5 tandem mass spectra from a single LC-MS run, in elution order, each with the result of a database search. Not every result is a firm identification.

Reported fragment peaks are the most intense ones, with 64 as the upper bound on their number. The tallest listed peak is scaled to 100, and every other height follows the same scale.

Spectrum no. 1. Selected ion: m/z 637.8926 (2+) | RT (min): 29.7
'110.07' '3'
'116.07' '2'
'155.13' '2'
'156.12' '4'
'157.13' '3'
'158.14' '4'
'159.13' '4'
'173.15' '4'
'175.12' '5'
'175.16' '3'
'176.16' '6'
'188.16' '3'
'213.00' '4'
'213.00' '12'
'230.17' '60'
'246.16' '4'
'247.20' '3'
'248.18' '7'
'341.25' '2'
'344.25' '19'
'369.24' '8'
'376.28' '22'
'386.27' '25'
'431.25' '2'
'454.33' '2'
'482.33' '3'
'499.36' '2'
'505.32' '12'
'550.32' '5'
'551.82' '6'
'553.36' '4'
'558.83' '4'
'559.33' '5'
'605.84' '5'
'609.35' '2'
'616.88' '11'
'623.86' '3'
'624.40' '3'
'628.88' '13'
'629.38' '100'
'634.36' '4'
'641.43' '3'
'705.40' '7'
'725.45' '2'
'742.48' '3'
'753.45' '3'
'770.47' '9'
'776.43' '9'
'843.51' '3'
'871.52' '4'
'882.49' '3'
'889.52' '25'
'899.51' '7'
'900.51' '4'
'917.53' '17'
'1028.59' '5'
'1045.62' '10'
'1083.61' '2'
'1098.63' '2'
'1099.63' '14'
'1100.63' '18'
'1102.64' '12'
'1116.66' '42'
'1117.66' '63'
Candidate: [TMT6plex]-RIAAEEK[TMT6plex] [confident]
Molecular formula: C50[13C]8H101N13[15N]2O16; Bonds covered: 6 of 6
Labelled peaks:
'110.07' '3' = none
'116.07' '2' = none
'155.13' '2' = none
'156.12' '4' = none
'157.13' '3' = none
'158.14' '4' = none
'159.13' '4' = none
'173.15' '4' = none
'175.12' '5' = none
'175.16' '3' = none
'176.16' '6' = none
'188.16' '3' = none
'213.00' '4' = none
'213.00' '12' = none
'230.17' '60' = whole tag
'246.16' '4' = none
'247.20' '3' = none
'248.18' '7' = none
'341.25' '2' = none
'344.25' '19' = none
'369.24' '8' = none
'376.28' '22' = y1
'386.27' '25' = b1
'431.25' '2' = none
'454.33' '2' = none
'482.33' '3' = b2-NH3
'499.36' '2' = b2
'505.32' '12' = y2
'550.32' '5' = none
'551.82' '6' = none
'553.36' '4' = b3-NH3
'558.83' '4' = none
'559.33' '5' = none
'605.84' '5' = none
'609.35' '2' = none
'616.88' '11' = none
'623.86' '3' = none
'624.40' '3' = b4-NH3
'628.88' '13' = none
'629.38' '100' = p-NH3++
'634.36' '4' = y3
'641.43' '3' = b4
'705.40' '7' = y4
'725.45' '2' = none
'742.48' '3' = a5
'753.45' '3' = b5-NH3
'770.47' '9' = b5
'776.43' '9' = y5
'843.51' '3' = none
'871.52' '4' = a6
'882.49' '3' = b6-NH3
'889.52' '25' = y6
'899.51' '7' = b6
'900.51' '4' = b6 13C
'917.53' '17' = none
'1028.59' '5' = none
'1045.62' '10' = none
'1083.61' '2' = none
'1098.63' '2' = none
'1099.63' '14' = none
'1100.63' '18' = none
'1102.64' '12' = none
'1116.66' '42' = none
'1117.66' '63' = none

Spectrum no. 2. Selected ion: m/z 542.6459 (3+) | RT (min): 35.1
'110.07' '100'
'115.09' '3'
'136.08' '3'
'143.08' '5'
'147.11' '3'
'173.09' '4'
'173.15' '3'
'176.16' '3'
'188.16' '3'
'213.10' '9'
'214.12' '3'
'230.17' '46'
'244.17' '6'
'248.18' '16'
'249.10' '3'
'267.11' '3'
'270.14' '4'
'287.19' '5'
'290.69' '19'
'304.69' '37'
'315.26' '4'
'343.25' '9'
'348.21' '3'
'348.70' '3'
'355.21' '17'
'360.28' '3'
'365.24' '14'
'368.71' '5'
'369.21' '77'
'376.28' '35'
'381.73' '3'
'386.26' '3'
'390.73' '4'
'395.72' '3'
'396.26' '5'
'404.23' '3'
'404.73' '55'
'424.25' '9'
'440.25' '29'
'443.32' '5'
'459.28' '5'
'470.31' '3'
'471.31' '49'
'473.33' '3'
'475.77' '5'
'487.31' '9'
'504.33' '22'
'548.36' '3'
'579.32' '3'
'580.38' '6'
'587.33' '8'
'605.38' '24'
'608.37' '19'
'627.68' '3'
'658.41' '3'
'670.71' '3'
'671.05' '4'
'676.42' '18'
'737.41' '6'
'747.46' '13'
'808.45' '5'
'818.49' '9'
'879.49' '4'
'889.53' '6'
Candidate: [TMT6plex]-LQHEAAAATQK[TMT6plex] [confident]
Molecular formula: C65[13C]8H122N18[15N]2O21; Bonds covered: 10 of 10; Protein match: Plectin (PLEC, A0A9L0RSR0); Position in protein: 1969-1979; Organism: Equus caballus
Labelled peaks:
'110.07' '100' = Imm-H
'115.09' '3' = internal AA-CO
'136.08' '3' = none
'143.08' '5' = internal AA
'147.11' '3' = none
'173.09' '4' = internal AT
'173.15' '3' = none
'176.16' '3' = none
'188.16' '3' = none
'213.10' '9' = none
'214.12' '3' = internal AAA
'230.17' '46' = whole tag
'244.17' '6' = none
'248.18' '16' = none
'249.10' '3' = internal HE-H2O
'267.11' '3' = internal HE
'270.14' '4' = none
'287.19' '5' = none
'290.69' '19' = none
'304.69' '37' = b3++
'315.26' '4' = a1
'343.25' '9' = b1
'348.21' '3' = none
'348.70' '3' = none
'355.21' '17' = none
'360.28' '3' = none
'365.24' '14' = none
'368.71' '5' = none
'369.21' '77' = b4++
'376.28' '35' = y1
'381.73' '3' = none
'386.26' '3' = none
'390.73' '4' = none
'395.72' '3' = b5-H2O++
'396.26' '5' = none
'404.23' '3' = none
'404.73' '55' = b5++
'424.25' '9' = none
'440.25' '29' = b6++
'443.32' '5' = a2
'459.28' '5' = none
'470.31' '3' = none
'471.31' '49' = b2
'473.33' '3' = none
'475.77' '5' = b7++
'487.31' '9' = y2-NH3
'504.33' '22' = y2
'548.36' '3' = none
'579.32' '3' = none
'580.38' '6' = a3
'587.33' '8' = none
'605.38' '24' = y3
'608.37' '19' = b3
'627.68' '3' = none
'658.41' '3' = y4-H2O
'670.71' '3' = none
'671.05' '4' = none
'676.42' '18' = y4
'737.41' '6' = b4
'747.46' '13' = y5
'808.45' '5' = b5
'818.49' '9' = y6
'879.49' '4' = b6
'889.53' '6' = y7

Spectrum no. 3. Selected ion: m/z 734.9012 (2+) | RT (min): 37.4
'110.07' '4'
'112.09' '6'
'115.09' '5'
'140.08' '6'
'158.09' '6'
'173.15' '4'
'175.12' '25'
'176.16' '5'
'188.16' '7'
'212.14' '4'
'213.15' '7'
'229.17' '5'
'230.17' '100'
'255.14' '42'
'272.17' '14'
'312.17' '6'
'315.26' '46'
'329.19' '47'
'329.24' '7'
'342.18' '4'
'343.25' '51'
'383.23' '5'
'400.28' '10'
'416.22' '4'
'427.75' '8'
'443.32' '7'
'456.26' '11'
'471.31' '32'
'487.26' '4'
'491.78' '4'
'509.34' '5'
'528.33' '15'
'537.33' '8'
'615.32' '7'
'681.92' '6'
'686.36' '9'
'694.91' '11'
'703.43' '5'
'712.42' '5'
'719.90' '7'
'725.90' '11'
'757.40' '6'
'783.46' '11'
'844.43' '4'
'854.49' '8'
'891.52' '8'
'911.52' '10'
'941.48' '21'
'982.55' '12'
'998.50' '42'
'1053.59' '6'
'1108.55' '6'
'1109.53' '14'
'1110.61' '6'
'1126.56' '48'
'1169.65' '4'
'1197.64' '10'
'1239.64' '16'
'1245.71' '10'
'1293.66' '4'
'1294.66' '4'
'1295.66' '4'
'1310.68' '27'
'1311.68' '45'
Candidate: [TMT6plex]-AGEAGQLAAAGPAR [leaning] or [TMT6plex]-LEGTVGDPAQPR [doubtful]
More than one peptide fits the precursor and some of the fragments.
Labelled peaks, assuming the first:
'110.07' '4' = none
'112.09' '6' = Imm-R-NH3
'115.09' '5' = none
'140.08' '6' = none
'158.09' '6' = y1-NH3
'173.15' '4' = none
'175.12' '25' = y1
'176.16' '5' = none
'188.16' '7' = none
'212.14' '4' = none
'213.15' '7' = none
'229.17' '5' = none
'230.17' '100' = whole tag
'255.14' '42' = none
'272.17' '14' = none
'312.17' '6' = none
'315.26' '46' = none
'329.19' '47' = none
'329.24' '7' = none
'342.18' '4' = none
'343.25' '51' = none
'383.23' '5' = none
'400.28' '10' = none
'416.22' '4' = none
'427.75' '8' = y9++
'443.32' '7' = none
'456.26' '11' = y10++
'471.31' '32' = none
'487.26' '4' = none
'491.78' '4' = y11++
'509.34' '5' = none
'528.33' '15' = none
'537.33' '8' = none
'615.32' '7' = none
'681.92' '6' = none
'686.36' '9' = none
'694.91' '11' = none
'703.43' '5' = none
'712.42' '5' = none
'719.90' '7' = none
'725.90' '11' = p-H2O++
'757.40' '6' = none
'783.46' '11' = none
'844.43' '4' = none
'854.49' '8' = y9
'891.52' '8' = none
'911.52' '10' = y10
'941.48' '21' = none
'982.55' '12' = y11
'998.50' '42' = none
'1053.59' '6' = none
'1108.55' '6' = none
'1109.53' '14' = none
'1110.61' '6' = none
'1126.56' '48' = none
'1169.65' '4' = none
'1197.64' '10' = none
'1239.64' '16' = none
'1245.71' '10' = none
'1293.66' '4' = none
'1294.66' '4' = none
'1295.66' '4' = none
'1310.68' '27' = none
'1311.68' '45' = none

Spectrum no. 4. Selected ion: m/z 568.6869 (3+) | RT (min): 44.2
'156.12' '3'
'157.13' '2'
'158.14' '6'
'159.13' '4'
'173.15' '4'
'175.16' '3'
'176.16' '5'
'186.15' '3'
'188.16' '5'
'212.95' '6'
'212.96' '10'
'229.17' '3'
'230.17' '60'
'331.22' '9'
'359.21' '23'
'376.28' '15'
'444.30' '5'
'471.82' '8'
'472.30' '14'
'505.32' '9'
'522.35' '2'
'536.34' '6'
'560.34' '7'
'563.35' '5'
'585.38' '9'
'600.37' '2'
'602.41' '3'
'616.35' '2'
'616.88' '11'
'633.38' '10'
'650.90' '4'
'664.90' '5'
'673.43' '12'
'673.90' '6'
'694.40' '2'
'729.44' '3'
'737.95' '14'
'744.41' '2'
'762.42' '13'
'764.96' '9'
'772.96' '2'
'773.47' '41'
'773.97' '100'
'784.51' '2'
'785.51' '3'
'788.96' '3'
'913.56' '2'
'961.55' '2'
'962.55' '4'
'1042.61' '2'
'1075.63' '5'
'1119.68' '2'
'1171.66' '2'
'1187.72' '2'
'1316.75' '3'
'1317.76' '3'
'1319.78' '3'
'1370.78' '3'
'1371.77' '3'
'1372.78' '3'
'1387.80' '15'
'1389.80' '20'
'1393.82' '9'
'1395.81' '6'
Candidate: [TMT6plex]-EILK[TMT6plex]EQEK[TMT6plex] [confident]
Molecular formula: C68[13C]12H137N14[15N]3O22; Bonds covered: 7 of 7
Labelled peaks:
'156.12' '3' = none
'157.13' '2' = none
'158.14' '6' = none
'159.13' '4' = none
'173.15' '4' = none
'175.16' '3' = none
'176.16' '5' = none
'186.15' '3' = none
'188.16' '5' = none
'212.95' '6' = none
'212.96' '10' = none
'229.17' '3' = none
'230.17' '60' = whole tag
'331.22' '9' = a1
'359.21' '23' = b1
'376.28' '15' = y1
'444.30' '5' = a2
'471.82' '8' = b4++
'472.30' '14' = b2
'505.32' '9' = y2
'522.35' '2' = none
'536.34' '6' = b5++
'560.34' '7' = y5++
'563.35' '5' = none
'585.38' '9' = b3
'600.37' '2' = b6++
'602.41' '3' = none
'616.35' '2' = y3-NH3
'616.88' '11' = y6++
'633.38' '10' = y3
'650.90' '4' = none
'664.90' '5' = b7++
'673.43' '12' = y7++
'673.90' '6' = none
'694.40' '2' = none
'729.44' '3' = none
'737.95' '14' = none
'744.41' '2' = y4-H2O
'762.42' '13' = y4
'764.96' '9' = none
'772.96' '2' = none
'773.47' '41' = none
'773.97' '100' = none
'784.51' '2' = none
'785.51' '3' = none
'788.96' '3' = none
'913.56' '2' = none
'961.55' '2' = none
'962.55' '4' = none
'1042.61' '2' = none
'1075.63' '5' = none
'1119.68' '2' = y5
'1171.66' '2' = none
'1187.72' '2' = none
'1316.75' '3' = none
'1317.76' '3' = none
'1319.78' '3' = none
'1370.78' '3' = none
'1371.77' '3' = none
'1372.78' '3' = none
'1387.80' '15' = none
'1389.80' '20' = none
'1393.82' '9' = none
'1395.81' '6' = none

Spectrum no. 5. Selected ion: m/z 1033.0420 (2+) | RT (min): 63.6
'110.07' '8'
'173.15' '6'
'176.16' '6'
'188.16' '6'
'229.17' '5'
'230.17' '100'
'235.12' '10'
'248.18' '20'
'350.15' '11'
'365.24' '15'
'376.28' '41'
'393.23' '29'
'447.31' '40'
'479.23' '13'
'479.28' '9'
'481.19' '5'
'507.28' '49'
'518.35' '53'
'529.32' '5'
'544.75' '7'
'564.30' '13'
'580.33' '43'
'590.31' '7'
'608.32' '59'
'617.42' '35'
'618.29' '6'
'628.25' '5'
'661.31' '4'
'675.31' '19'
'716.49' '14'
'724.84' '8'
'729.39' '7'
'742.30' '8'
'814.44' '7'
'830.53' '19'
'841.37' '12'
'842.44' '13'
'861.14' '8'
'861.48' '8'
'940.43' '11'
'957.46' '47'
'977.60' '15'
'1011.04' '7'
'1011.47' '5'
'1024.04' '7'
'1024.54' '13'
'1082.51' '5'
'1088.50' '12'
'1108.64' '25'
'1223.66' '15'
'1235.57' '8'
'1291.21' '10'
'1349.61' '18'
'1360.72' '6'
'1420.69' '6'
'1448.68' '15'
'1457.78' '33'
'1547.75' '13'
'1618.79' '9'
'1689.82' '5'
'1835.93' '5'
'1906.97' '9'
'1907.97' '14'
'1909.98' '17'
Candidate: [TMT6plex]-YNTPHDMFNVVAAK[TMT6plex] [confident]
Molecular formula: C88[13C]8H147N21[15N]2O25S; Bonds covered: 13 of 13; Protein match: Nebulin (NEB, F6U1P4); Position in protein: 1133-1146; Organism: Equus caballus
Labelled peaks:
'110.07' '8' = Imm-H
'173.15' '6' = none
'176.16' '6' = none
'188.16' '6' = none
'229.17' '5' = none
'230.17' '100' = whole tag
'235.12' '10' = internal PH
'248.18' '20' = none
'350.15' '11' = internal PHD
'365.24' '15' = a1
'376.28' '41' = y1
'393.23' '29' = b1
'447.31' '40' = y2
'479.23' '13' = none
'479.28' '9' = a2
'481.19' '5' = internal PHDM
'507.28' '49' = b2
'518.35' '53' = y3
'529.32' '5' = none
'544.75' '7' = b7++
'564.30' '13' = none
'580.33' '43' = a3
'590.31' '7' = b3-H2O
'608.32' '59' = b3
'617.42' '35' = y4
'618.29' '6' = b8++
'628.25' '5' = internal PHDMF
'661.31' '4' = none
'675.31' '19' = b9++
'716.49' '14' = y5
'724.84' '8' = b10++
'729.39' '7' = y11++
'742.30' '8' = internal PHDMFN
'814.44' '7' = a5
'830.53' '19' = y6
'841.37' '12' = none
'842.44' '13' = b5
'861.14' '8' = none
'861.48' '8' = none
'940.43' '11' = b6-NH3
'957.46' '47' = b6
'977.60' '15' = y7
'1011.04' '7' = none
'1011.47' '5' = none
'1024.04' '7' = p-H2O++
'1024.54' '13' = p-NH3++
'1082.51' '5' = none
'1088.50' '12' = b7
'1108.64' '25' = y8
'1223.66' '15' = y9
'1235.57' '8' = b8
'1291.21' '10' = none
'1349.61' '18' = b9
'1360.72' '6' = y10
'1420.69' '6' = a10
'1448.68' '15' = b10
'1457.78' '33' = y11
'1547.75' '13' = b11
'1618.79' '9' = b12
'1689.82' '5' = b13
'1835.93' '5' = none
'1906.97' '9' = none
'1907.97' '14' = none
'1909.98' '17' = none

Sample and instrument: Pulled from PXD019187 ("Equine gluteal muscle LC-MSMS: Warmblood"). Organism(s): Equus caballus. The sample: strain: Warmblood; material: gluteus medius muscle; mixed groups: myofibrillar myopathy and control horses in one TMT10 set; extract: RIPA buffer protein extract, tryptic peptides. Digestion: trypsin. The measurements were made on Q Exactive HF.